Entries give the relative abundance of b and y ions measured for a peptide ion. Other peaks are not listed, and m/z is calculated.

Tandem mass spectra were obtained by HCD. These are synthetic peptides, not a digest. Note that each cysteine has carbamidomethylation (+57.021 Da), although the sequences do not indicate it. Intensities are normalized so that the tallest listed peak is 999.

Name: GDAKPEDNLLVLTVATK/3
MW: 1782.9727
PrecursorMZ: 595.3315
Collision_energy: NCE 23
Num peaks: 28
147.11 19 y1
173.06 15 b2
248.16 30 y2
316.70 22 y6^2+
319.20 45 y3
366.24 80 y7^2+
372.19 31 b4
414.18 108 b8^2+
418.27 75 y4
422.78 79 y8^2+
470.72 310 b9^2+
479.32 6 y9^2+
519.31 277 y5
527.26 240 b10^2+
576.80 107 b11^2+
598.28 15 b6
632.40 703 y6
683.86 22 b13^2+
706.90 14 y13^2+
713.31 29 b7
731.47 999 y7
806.47 18 y15^2+
827.35 438 b8
844.55 430 y8
940.44 591 b9
957.63 6 y9
1053.52 170 b10
1152.59 37 b11

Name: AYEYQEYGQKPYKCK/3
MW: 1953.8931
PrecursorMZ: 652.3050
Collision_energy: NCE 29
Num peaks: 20
147.11 224 y1
235.11 544 b2
307.14 293 y2
364.15 136 b3
412.23 46 y6^2+
435.24 73 y3
504.77 105 y8^2+
586.30 159 y9^2+
598.30 38 y4
650.82 225 y10^2+
679.31 34 b11^2+
695.35 391 y5
714.85 189 y11^2+
796.38 748 y12^2+
823.45 113 y6
860.90 999 y13^2+
942.44 113 y14^2+
1008.53 168 y8
1171.59 91 y9
1300.64 60 y10

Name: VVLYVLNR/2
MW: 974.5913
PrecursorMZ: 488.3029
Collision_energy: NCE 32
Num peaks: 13
175.12 75 y1
199.14 502 b2
251.16 3 y4^2+
289.16 46 y2
312.23 73 b3
332.69 11 y5^2+
389.23 8 y6^2+
402.25 157 y3
475.29 20 b4
501.31 372 y4
664.38 579 y5
777.46 999 y6
876.53 86 y7

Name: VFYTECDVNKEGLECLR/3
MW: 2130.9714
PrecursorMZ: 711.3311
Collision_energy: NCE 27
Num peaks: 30
175.12 23 y1
247.14 280 b2
288.20 5 y2
345.68 3 y5^2+
410.21 31 b3
448.23 31 y3
502.76 20 y8^2+
511.26 13 b4
559.78 29 y9^2+
577.28 46 y4
609.32 28 y10^2+
640.30 5 b5
666.83 32 y11^2+
690.36 19 y5
693.31 5 b11^2+
746.85 157 y12^2+
811.37 164 y13^2+
861.89 460 y14^2+
876.42 63 y7
915.36 7 b7
943.42 999 y15^2+
1004.52 22 y8
1014.42 3 b8
1016.96 177 y16^2+
1118.56 43 y9
1128.47 2 b9
1217.63 12 y10
1332.66 10 y11
1442.63 2 b12
1492.69 6 y12

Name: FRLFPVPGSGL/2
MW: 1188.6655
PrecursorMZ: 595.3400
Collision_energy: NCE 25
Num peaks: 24
132.10 25 y1
189.12 60 y2
276.16 35 y3
304.18 8 b2
331.19 12 b5^2+
333.18 9 y4
380.73 8 b6^2+
417.26 9 b3
429.26 14 b7^2+
430.23 968 y5
457.77 10 b8^2+
501.28 18 b9^2+
529.30 9 y6
529.79 18 b10^2+
564.33 92 b4
626.35 45 y7
661.38 10 b5
760.45 999 b6
773.42 5 y8
857.50 1 b7
886.50 4 y9
914.52 41 b8
1001.56 61 b9
1058.58 43 b10

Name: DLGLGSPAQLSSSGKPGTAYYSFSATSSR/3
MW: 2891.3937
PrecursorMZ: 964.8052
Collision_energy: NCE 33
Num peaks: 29
175.12 110 y1
229.12 474 b2
286.14 999 b3
349.18 46 y3
399.22 53 b4
450.23 52 y4
456.25 88 b5
521.27 75 y5
543.28 67 b6
608.30 168 y6
640.33 112 b7
711.37 118 b8
747.85 67 y14^2+
755.37 112 y7
842.40 250 y8
970.95 198 y19^2+
1005.46 181 y9
1027.49 134 y20^2+
1091.52 139 y21^2+
1127.04 60 y22^2+
1168.53 132 y10
1175.57 390 y23^2+
1219.09 59 y24^2+
1239.56 138 y11
1247.60 306 y25^2+
1332.65 109 y27^2+
1397.63 60 y13
1494.69 838 y14
1940.90 48 y19